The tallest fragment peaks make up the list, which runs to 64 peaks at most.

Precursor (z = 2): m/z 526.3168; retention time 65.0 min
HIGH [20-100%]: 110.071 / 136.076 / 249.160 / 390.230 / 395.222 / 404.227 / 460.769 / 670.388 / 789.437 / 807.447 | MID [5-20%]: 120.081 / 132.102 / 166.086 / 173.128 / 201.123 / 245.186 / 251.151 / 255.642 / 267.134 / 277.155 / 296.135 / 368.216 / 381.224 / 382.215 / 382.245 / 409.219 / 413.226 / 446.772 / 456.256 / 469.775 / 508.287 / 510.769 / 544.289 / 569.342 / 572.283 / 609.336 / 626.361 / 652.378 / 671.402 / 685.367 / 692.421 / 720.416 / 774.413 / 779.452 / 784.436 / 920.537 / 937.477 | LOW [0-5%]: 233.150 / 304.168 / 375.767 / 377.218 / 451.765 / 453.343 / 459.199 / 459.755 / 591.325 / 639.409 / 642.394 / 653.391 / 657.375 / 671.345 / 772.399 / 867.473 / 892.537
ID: IRADLTHLL (very high, 99%)
Calculated monoisotopic mass: 1050.6186 Da; Backbone bonds with an ion: 6 of 8; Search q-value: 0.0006; Measured neutral mass: 1050.619 Da; Residues whose order the peaks leave open: R2-D4
What each peak is: 132.102 is y1 | 245.186 is y2 | 382.245 is y3 | 469.775 is y8 2+ | 456.256 is b4 | 569.342 is b5 | 670.388 is b6 | 807.447 is b7 | 404.227 is b7 2+ | 920.537 is b8 | 460.769 is b8 2+ | 652.378 is b6-H2O | 789.437 is b7-H2O | 395.222 is b7-H2O 2+ | 451.765 is b8-H2O 2+ | 642.394 is a6 | 779.452 is a7 | 892.537 is a8 | 251.151 is int HL | 110.071 is imm H

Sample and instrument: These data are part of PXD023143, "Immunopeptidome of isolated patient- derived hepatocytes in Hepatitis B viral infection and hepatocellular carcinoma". The sample is from Homo sapiens. Sample details: extract: HLA-I bound peptides (immunoprecipitation). Take into account that no protease digestion was applied to these peptides. Setup: Orbitrap Fusion Lumos, HCD.